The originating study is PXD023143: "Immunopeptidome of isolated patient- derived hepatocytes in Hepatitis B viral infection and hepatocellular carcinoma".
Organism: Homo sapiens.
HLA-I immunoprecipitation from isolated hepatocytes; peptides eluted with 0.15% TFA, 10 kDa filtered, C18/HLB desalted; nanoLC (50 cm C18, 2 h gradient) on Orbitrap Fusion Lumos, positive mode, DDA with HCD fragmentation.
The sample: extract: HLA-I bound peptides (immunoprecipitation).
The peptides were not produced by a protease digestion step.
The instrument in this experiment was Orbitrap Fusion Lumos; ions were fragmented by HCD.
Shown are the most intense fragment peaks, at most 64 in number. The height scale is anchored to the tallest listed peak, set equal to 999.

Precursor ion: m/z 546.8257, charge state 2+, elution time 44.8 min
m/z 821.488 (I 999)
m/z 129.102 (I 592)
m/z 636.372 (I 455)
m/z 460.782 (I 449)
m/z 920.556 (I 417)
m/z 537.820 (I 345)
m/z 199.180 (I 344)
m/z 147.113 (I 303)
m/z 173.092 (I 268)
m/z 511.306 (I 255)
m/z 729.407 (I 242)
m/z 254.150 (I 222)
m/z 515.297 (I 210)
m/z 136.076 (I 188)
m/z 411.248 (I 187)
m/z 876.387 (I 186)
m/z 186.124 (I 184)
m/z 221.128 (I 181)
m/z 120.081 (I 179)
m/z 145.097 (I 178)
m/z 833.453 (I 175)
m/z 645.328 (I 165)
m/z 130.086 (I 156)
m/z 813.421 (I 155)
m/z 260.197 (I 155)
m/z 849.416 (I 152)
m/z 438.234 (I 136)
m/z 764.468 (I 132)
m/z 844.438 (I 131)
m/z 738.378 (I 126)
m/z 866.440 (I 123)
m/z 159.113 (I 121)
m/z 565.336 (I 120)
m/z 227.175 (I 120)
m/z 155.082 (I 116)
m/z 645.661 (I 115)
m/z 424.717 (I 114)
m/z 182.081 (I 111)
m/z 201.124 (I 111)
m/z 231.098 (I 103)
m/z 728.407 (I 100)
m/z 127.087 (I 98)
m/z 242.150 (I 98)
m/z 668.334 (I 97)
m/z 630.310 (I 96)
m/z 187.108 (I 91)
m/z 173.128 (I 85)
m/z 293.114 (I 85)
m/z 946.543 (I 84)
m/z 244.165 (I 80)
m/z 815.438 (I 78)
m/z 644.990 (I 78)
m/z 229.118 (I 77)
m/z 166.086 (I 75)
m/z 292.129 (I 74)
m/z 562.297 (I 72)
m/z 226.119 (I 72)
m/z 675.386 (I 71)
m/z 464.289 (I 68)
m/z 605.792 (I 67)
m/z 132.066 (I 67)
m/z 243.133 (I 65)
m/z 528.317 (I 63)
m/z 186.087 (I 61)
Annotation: 147.11: y1 +K; 260.20: y2 +L; 464.29: y4 +GF; 565.34: y5 +T; 636.37: y6 +A; 764.47: y7 +K; 821.49: y8 +G; 411.25: y8^2+; 920.56: y9 +V; 460.78: y9^2+; 511.31: y10^2+ +T; 173.09: b2 +AT; 528.32: b6; 833.45: b9 +TGF; 946.54: b10 +L; 129.10: y1-18; 130.09: y1-17; 155.08: b2-18; 254.15: b3-18; 815.44: b9-18; 145.10: a2; 244.17: a3; 537.82: p-18^2+; 173.13: int(TV-28); 186.12: int(GK); 201.12: int(TV); 120.08: Imm-F
Leading candidate: ATVGKATGFLK (secure)
Modified residues: none
Formula: C50H85N13O14
Mass error: +2.7 ppm
Share of listed intensity explained: 59%
Bond coverage: 9 of 10
From protein: ATP-citrate synthase (ACLY, P53396)
Protein positions: 93-103
Protein's organism: Homo sapiens
Order not shown by the fragments: G8-F9